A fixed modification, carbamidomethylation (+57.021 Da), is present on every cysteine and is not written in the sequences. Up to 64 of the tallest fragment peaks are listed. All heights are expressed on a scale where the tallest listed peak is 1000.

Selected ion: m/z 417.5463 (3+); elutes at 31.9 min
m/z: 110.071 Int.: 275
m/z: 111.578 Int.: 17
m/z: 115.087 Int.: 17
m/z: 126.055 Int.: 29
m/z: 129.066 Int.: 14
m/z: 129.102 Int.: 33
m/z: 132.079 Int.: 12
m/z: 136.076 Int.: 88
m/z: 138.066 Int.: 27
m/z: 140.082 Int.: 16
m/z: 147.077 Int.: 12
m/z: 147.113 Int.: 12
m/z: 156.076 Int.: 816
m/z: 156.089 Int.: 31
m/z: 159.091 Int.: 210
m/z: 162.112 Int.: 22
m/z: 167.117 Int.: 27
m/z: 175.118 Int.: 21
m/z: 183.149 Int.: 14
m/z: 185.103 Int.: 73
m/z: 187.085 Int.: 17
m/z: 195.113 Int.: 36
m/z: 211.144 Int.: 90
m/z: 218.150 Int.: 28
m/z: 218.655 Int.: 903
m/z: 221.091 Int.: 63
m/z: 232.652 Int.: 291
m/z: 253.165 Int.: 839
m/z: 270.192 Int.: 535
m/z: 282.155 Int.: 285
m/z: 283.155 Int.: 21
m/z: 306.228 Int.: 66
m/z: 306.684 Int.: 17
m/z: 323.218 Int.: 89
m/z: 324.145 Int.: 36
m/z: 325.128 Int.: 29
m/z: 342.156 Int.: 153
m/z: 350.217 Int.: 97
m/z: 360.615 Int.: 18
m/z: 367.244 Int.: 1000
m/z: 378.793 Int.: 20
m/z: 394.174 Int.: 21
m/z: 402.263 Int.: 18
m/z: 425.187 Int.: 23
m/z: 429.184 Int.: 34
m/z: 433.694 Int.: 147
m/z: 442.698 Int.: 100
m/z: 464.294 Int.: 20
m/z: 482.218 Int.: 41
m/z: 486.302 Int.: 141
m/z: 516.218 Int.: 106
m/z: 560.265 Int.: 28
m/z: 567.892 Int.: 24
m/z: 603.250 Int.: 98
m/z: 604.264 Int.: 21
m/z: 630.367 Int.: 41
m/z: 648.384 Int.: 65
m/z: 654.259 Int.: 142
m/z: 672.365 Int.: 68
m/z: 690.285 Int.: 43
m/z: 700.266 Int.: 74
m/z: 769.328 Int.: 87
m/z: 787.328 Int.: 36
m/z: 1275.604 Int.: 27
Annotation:
156.076	y1
342.156	y2
429.184	y3
516.218	y4
603.250	y5
690.285	y6
787.328	y7
394.174	y7++
442.698	y8++
270.192	b2
367.244	b3
464.294	b4
232.652	b4++
648.384	b6
138.066	y1-H2O
324.145	y2-H2O
769.328	y7-H2O
433.694	y8-H2O++
482.218	y9-H2O++
560.265	y10-H2O++
253.165	b2-NH3
350.217	b3-NH3
175.118	b3-H2O++
630.367	b6-H2O
167.117	PP-CO internal
195.113	PP internal
110.071	H immonium
159.091	W immonium
Interpretation: IRPPPSSSSWH, probability 99%
PTMs: none; Monoisotopic mass: 1249.6204 Da; Error: -2.6 ppm; Organism: Homo sapiens; Measured neutral mass: 1249.617 Da; Order taken from the database: I1-R2

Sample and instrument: The sample analysed here came from Homo sapiens. Acquired with HCD fragmentation.